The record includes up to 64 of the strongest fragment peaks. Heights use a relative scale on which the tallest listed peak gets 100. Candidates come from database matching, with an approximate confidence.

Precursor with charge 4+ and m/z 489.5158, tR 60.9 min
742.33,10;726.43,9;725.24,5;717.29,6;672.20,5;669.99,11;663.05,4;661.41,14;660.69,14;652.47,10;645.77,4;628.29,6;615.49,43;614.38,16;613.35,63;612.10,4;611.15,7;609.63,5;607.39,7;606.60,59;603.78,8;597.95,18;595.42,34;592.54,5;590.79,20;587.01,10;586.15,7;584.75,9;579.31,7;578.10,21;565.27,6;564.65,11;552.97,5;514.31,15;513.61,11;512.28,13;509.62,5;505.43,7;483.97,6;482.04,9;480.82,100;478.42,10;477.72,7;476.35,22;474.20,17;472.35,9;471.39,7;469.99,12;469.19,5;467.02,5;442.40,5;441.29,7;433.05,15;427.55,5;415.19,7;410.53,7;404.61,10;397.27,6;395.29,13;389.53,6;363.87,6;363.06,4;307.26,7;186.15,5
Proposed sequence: [Carbamidomethyl]-KISKEELDQTLTDLHK, probability 0.55 or K[Carbamidomethyl]ISKEELDQTLTDLHK, probability 0.20 or KISK[Carbamidomethyl]EELDQTLTDLHK, probability 0.05
Too few site-determining ions to place the modification firmly.
Peaks accounted for for the leading candidate: y5 613.35, b10-H2O^2 606.60, b10^2 615.49, y15^3 590.79, y5 M+1 614.38, b4 514.31, y4 512.28, b9^2 564.65, y8^2 478.42, y6 726.43, y3 397.27, y10^2 592.54, b1 186.15

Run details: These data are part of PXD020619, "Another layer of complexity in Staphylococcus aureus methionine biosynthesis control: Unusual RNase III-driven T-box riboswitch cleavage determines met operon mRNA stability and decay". The origin of the sample is Staphylococcus aureus subsp. aureus str. Newman. Experimental condition: strain: Newman; material: cells; medium: chemically defined medium without methionine; treatment: methionine addition after methionine deprivation; dose: 10 mM methionine; time: 60 min after methionine addition; method: Orbitrap Elite, label-free. Protease for the digest: trypsin. Dissociation method: CID. Fragment tolerance: 0.5 m/z.